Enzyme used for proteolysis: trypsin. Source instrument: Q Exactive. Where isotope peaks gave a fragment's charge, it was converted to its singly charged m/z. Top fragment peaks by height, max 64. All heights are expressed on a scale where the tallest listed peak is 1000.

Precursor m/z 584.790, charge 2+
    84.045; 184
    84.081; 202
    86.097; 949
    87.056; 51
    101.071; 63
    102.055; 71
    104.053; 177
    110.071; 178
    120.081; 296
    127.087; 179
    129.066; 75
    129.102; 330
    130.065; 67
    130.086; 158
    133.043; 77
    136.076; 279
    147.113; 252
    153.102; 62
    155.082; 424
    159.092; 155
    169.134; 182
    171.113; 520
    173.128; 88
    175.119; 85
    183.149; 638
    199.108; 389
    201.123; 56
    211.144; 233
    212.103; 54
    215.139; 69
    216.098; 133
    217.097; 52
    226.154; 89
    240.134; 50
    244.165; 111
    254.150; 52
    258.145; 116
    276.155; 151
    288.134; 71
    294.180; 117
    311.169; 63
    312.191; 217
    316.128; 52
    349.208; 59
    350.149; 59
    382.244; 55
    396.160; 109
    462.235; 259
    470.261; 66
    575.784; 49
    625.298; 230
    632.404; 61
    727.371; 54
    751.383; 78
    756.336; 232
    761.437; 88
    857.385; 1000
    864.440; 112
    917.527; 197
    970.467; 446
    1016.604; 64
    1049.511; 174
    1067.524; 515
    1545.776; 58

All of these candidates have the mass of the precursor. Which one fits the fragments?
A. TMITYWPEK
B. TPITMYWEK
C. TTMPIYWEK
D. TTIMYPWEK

Answer: B
Matched b and y ions: 3 for A, 10 for B, 5 for C and 4 for D.

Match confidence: 99%
Assigned peaks:
m/z 84.045: immonium E-H2O
m/z 84.081: immonium K-NH3
m/z 86.097: immonium L/I
m/z 102.055: immonium E
m/z 104.053: immonium M
m/z 129.102: y(1)-H2O
m/z 130.086: y(1)-NH3
m/z 136.076: immonium Y
m/z 147.113: y(1)
m/z 159.092: immonium W
m/z 171.113: a(2)
m/z 183.149: int. PI-CO
m/z 199.108: b(2)
m/z 211.144: int. PI
m/z 215.139: int. IT
m/z 258.145: y(2)-H2O
m/z 276.155: y(2)
m/z 288.134: int. WE-CO
m/z 294.180: b(3)-H2O
m/z 312.191: b(3)
m/z 316.128: int. WE
m/z 350.149: int. YW
m/z 396.160: int. TMY
m/z 462.235: y(3)
m/z 575.784: prec-H2O++
m/z 625.298: y(4)
m/z 756.336: y(5)
m/z 857.385: y(6)
m/z 970.467: y(7)
m/z 1049.511: y(8)-H2O
m/z 1067.524: y(8)